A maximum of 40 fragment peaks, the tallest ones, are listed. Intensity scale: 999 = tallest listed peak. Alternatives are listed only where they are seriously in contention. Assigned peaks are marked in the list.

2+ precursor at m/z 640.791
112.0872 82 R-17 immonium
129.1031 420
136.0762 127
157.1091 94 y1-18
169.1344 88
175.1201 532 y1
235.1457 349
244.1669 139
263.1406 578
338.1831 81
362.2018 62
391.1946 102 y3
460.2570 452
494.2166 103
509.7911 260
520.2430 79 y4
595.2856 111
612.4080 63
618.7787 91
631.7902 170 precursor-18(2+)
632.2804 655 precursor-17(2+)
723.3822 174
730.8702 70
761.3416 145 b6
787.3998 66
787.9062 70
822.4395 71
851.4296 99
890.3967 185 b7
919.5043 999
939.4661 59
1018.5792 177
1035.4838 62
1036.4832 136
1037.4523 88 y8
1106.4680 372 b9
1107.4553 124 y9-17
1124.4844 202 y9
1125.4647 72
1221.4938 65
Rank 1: RSAWMEETDR
Estimated confidence: 99%
Modified residues: none
Elemental formula: C52H81N17O19S
Theoretical neutral mass: 1279.5615 Da
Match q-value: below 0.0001
Protein match: Protein-arginine kinase (mcsB, A0A8S0WEE4)
Position in protein: 32-41
Protein's organism: Acididesulfobacillus acetoxydans
Order taken from the database: A3-E6, T8-D9

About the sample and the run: The material is from Acididesulfobacillus acetoxydans. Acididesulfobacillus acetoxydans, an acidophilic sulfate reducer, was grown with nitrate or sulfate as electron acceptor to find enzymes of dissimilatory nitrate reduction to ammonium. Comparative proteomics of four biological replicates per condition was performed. Sample details: strain: DSM 29876; material: cells; medium: anoxic basal medium with glycerol and yeast extract; time: mid-exponential phase; treatment: nitrate as electron acceptor (20 mM nitrate). Cleavage enzyme: trypsin. How were the spectra acquired? On Orbitrap Exploris 480, using HCD.